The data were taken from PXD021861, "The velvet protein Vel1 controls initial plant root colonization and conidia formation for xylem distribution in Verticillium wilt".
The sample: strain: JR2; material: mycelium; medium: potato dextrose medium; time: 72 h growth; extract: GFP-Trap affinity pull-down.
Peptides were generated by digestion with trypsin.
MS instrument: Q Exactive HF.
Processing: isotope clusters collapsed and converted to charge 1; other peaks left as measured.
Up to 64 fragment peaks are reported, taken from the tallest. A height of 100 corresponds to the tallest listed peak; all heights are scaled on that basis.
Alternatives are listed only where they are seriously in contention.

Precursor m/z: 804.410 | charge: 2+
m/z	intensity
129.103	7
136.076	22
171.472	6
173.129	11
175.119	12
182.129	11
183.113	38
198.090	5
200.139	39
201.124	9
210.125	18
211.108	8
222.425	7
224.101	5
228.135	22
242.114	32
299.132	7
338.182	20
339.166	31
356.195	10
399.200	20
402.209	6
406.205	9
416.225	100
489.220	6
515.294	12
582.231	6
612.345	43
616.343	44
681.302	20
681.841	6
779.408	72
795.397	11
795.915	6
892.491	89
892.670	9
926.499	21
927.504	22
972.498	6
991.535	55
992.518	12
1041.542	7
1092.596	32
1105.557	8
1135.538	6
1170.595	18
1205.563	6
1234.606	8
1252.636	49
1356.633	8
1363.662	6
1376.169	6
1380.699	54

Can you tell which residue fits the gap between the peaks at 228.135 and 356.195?
That is a gap of 128.060, so it matches glutamine (Q) (residue mass 128.059).

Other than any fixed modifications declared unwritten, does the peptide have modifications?
Yes. The peptide carries the following: carbamidomethylation on C4.

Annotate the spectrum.
136.076 immonium Y, 173.129 int TV-CO, 175.119 y1, 183.113 int TV-H2O, 200.139 a2, 201.124 int TV, 210.125 b2-H2O, 211.108 b2-NH3, 228.135 b2, 242.114 int PSG, 338.182 b3-H2O, 339.166 b3-NH3, 356.195 b3, 399.200 y4-NH3, 416.225 y4, 515.294 y5, 616.343 y6, 681.841 y12-H2O++, 779.408 y7, 892.491 y8, 1252.636 y11, 1363.662 y12-NH3, 1380.699 y12

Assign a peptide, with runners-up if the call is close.
QVQC[+57.0215]TVLYTVPSGR, 99%

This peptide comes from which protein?
Probable endonuclease LCL3 (BJF96_g5256, A0AA45ALV3), residues 65 to 78 (shared; other genes: 1).

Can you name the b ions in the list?
b2 and b3.